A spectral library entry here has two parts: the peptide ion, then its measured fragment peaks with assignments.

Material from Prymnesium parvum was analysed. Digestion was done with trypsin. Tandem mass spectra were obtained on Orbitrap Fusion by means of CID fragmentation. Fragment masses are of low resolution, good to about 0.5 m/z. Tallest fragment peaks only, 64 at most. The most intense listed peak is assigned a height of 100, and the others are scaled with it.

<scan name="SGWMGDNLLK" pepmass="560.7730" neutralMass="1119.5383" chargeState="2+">
<mass>159.16 187.10 228.10 244.23 260.21 288.13 307.13 330.64 331.16 386.17 420.19 434.18 444.16 461.29 462.16 480.35 487.30 488.75 498.76 503.48 508.31 508.72 516.24 517.72 519.23 521.15 521.50 526.22 539.54 543.27 548.43 551.27 551.76 552.31 554.52 579.82 582.86 590.23 602.43 629.42 630.29 630.81 639.96 645.40 658.77 659.37 686.83 687.28 726.83 742.49 754.79 761.85 762.52 790.42 790.84 791.23 844.25 861.35 939.50 956.48 957.45 974.50 976.47 1051.58</mass>
<i>9 10 3 3 7 2 2 3 70 5 2 6 2 4 31 6 4 50 2 2 2 3 12 4 3 2 2 7 2 3 6 9 13 2 8 4 4 3 9 7 12 5 2 2 3 100 2 3 3 2 2 4 3 83 4 3 3 7 2 3 6 21 6 3</i>
<annotation>"imm W" "" "" "" "y2" "" "" "" "b3" "" "" "a4" "b4-H2O" "" "b4" "" "y4" "y8^2+" "" "" "" "" "" "" "b5" "" "" "" "" "" "" "" "precursor-H2O^2+" "" "" "" "" "" "y5" "" "" "" "" "" "" "y6" "" "" "" "" "" "" "" "y7" "" "" "b8-NH3" "b8" "" "b9-H2O" "b9-NH3" "b9" "y8" ""</annotation>
</scan>
Match probability: 0.99